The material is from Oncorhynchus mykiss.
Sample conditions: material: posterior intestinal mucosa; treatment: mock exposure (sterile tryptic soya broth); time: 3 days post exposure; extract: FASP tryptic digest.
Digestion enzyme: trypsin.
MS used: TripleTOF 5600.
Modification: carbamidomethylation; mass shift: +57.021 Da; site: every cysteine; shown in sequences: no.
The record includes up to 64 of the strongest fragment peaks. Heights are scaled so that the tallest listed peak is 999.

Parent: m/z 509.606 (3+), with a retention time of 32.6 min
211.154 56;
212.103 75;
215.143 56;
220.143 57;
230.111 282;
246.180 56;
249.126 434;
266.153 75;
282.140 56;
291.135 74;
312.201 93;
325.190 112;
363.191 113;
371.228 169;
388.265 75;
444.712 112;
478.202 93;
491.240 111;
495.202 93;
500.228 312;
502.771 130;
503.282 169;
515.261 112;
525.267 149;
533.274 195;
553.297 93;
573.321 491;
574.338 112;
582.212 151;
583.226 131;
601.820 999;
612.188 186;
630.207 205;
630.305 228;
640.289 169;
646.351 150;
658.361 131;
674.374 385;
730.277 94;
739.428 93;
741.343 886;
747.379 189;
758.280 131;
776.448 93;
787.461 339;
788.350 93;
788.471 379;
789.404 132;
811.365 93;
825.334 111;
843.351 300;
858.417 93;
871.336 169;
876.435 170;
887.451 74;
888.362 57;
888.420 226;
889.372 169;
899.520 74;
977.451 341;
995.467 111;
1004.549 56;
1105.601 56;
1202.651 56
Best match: NPLPTKETIEQEK - very strong, 99%
Formula: C66H111N17O24
Theoretical neutral mass: 1525.7988 Da
Share of listed intensity explained: 20%
Bonds covered: 7 of 12
Observed mass: 1525.796 Da
Order taken from the database: N1-P2, I9-K13
Interpreted peaks:
211.154 56 = ?;
212.103 75 = b2;
215.143 56 = ?;
220.143 57 = ?;
230.111 282 = ?;
246.180 56 = ?;
249.126 434 = ?;
266.153 75 = ?;
282.140 56 = ?;
291.135 74 = ?;
312.201 93 = ?;
325.190 112 = b3;
363.191 113 = ?;
371.228 169 = ?;
388.265 75 = ?;
444.712 112 = ?;
478.202 93 = ?;
491.240 111 = ?;
495.202 93 = ?;
500.228 312 = ?;
502.771 130 = y8(2+);
503.282 169 = ?;
515.261 112 = ?;
525.267 149 = ?;
533.274 195 = ?;
553.297 93 = y9(2+);
573.321 491 = ?;
574.338 112 = ?;
582.212 151 = ?;
583.226 131 = ?;
601.820 999 = y10(2+);
612.188 186 = ?;
630.207 205 = ?;
630.305 228 = ?;
640.289 169 = ?;
646.351 150 = y5;
658.361 131 = y11(2+);
674.374 385 = ?;
730.277 94 = ?;
739.428 93 = ?;
741.343 886 = ?;
747.379 189 = y6;
758.280 131 = ?;
776.448 93 = ?;
787.461 339 = ?;
788.350 93 = ?;
788.471 379 = ?;
789.404 132 = ?;
811.365 93 = ?;
825.334 111 = ?;
843.351 300 = ?;
858.417 93 = y7-H2O;
871.336 169 = ?;
876.435 170 = y7;
887.451 74 = ?;
888.362 57 = ?;
888.420 226 = ?;
889.372 169 = ?;
899.520 74 = ?;
977.451 341 = ?;
995.467 111 = ?;
1004.549 56 = y8;
1105.601 56 = b10-H2O;
1202.651 56 = y10